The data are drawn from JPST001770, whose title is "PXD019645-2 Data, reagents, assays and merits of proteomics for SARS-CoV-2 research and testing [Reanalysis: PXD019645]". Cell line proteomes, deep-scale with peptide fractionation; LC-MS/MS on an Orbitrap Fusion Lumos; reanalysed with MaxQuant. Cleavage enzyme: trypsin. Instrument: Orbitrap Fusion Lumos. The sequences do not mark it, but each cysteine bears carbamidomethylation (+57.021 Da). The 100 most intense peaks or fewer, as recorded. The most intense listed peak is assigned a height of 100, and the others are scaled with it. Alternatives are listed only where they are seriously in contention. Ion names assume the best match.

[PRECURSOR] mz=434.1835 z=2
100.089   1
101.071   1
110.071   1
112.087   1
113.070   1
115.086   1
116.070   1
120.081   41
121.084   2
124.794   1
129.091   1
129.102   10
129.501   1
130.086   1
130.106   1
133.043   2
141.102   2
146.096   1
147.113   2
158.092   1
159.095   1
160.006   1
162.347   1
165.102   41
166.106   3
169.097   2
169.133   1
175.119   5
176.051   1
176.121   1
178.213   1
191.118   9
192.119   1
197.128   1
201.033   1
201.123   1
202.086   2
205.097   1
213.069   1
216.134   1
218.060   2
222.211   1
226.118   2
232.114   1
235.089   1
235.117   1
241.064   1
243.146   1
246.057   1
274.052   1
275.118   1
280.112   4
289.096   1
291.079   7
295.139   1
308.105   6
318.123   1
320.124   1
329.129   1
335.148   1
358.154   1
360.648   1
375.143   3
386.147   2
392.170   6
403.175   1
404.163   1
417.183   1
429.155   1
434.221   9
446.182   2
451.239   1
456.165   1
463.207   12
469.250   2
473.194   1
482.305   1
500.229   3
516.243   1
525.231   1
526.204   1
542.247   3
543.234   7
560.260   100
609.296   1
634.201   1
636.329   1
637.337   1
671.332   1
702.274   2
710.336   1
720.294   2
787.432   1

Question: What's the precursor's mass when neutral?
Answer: Applying (m/z − 1.00728) × 2 yields 866.352 Da.

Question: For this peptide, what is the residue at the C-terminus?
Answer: Arginine, symbol R.

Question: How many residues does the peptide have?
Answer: 7 residues.

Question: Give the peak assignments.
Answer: 560.26: y5, 120.08: immonium F, 463.21: y4, 543.23: y5-NH3, 392.17: y3, 308.11: b2, 175.12: y1, 280.11: a2, 375.14: y3-NH3, 133.04: immonium C(cam), 218.06: GC internal, 446.18: y4-NH3, 226.12: PAG internal, 720.29: y6, 386.15: CPAG internal, 141.10: PA-CO internal, 121.08: immonium F M+1, 169.10: PA internal, 158.09: y1-NH3, 360.65: y6(2+), 318.12: y2-NH3, 289.10: AGC internal, 329.13: CPA internal, 112.09: immonium R-NH3, 176.12: y1 M+1, 335.15: y2

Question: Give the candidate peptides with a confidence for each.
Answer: FCPAGCR
Estimated confidence: 99%
Lower-ranked matches: nothing close

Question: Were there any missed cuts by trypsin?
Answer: Count: 0.